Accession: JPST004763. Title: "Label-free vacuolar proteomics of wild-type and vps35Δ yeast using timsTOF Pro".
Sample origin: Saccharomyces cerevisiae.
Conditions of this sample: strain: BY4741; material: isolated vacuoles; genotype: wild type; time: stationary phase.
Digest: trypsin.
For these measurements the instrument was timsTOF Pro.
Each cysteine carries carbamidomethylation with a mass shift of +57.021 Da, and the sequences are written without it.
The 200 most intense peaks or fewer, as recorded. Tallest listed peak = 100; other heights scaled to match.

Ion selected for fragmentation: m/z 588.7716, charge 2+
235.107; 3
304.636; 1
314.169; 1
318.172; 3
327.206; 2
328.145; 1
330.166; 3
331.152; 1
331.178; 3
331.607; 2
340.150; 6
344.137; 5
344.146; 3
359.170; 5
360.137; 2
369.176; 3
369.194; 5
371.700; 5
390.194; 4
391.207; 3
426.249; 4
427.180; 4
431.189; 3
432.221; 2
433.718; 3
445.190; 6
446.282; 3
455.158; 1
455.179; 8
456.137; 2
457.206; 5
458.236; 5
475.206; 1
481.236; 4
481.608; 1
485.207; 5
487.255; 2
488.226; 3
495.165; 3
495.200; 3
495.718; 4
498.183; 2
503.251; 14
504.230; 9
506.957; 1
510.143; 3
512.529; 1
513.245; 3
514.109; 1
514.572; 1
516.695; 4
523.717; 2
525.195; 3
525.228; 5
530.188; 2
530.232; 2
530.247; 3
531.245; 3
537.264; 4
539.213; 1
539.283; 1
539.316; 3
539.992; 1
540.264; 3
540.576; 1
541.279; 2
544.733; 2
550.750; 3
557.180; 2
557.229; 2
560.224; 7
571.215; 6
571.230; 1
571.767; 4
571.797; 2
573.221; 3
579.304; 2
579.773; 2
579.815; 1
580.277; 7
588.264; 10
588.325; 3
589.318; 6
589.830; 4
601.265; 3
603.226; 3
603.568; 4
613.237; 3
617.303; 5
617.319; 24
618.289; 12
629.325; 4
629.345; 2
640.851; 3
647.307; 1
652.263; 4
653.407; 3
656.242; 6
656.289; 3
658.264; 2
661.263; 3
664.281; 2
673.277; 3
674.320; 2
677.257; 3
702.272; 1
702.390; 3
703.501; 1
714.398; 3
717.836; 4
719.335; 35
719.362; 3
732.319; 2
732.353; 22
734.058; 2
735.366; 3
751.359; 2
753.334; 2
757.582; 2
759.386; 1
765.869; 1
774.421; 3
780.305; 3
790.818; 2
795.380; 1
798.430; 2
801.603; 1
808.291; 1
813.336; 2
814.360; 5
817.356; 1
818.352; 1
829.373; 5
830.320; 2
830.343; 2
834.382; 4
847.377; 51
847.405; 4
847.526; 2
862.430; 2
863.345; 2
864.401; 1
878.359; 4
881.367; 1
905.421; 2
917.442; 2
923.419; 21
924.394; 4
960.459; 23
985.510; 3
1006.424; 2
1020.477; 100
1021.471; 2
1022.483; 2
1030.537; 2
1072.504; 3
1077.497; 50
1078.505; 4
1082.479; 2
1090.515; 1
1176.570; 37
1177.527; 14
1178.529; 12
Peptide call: SEIDDLNNEK (confidence 0.99)
Mods: none; Elemental formula: C47H77N13O22; Calculated monoisotopic mass: 1175.5306 Da; Precursor error: -1.7 ppm; Share of listed intensity explained: 20%; Bond coverage: 6 of 9; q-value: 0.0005; Protein match: Uncharacterized protein YGR130C (YGR130C, P53278); Protein positions: 535-544; Species: Saccharomyces cerevisiae; Order not shown by the fragments: S1-E2, N8-K10
Matched peaks:
b3 330.166
internal IDD 344.146
y3 390.194
b4-H2O 427.180
b4 445.190
internal DLNN 457.206
y4 504.230
b5 560.224
parent-H2O^2 579.773
y5 617.319
y6 732.353
y7-H2O 829.373
y7-NH3 830.343
y7 847.377
y8 960.459